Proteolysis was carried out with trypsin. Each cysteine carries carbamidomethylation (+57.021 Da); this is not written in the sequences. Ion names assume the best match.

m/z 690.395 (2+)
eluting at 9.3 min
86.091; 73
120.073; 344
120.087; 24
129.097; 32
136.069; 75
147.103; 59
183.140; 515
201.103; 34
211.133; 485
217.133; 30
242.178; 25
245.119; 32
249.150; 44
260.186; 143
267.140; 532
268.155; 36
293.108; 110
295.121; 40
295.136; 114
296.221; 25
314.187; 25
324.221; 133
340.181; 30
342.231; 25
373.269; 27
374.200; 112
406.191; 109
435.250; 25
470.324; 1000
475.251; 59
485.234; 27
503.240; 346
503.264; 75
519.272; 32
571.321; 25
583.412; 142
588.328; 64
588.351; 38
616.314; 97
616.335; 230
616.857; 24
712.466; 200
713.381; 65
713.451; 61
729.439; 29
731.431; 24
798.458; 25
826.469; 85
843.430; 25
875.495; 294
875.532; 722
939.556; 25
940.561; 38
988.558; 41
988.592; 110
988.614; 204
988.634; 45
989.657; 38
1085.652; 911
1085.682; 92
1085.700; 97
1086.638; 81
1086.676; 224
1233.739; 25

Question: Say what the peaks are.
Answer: y4 470.324, y9 1085.652, y7 875.532, y8 988.614, y6 712.466, y5 583.412, internal-LYE 406.191, internal-PLYEIP 713.381, y10^2 616.857

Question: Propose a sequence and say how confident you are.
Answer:
1) FFPLYEIPLIK 99%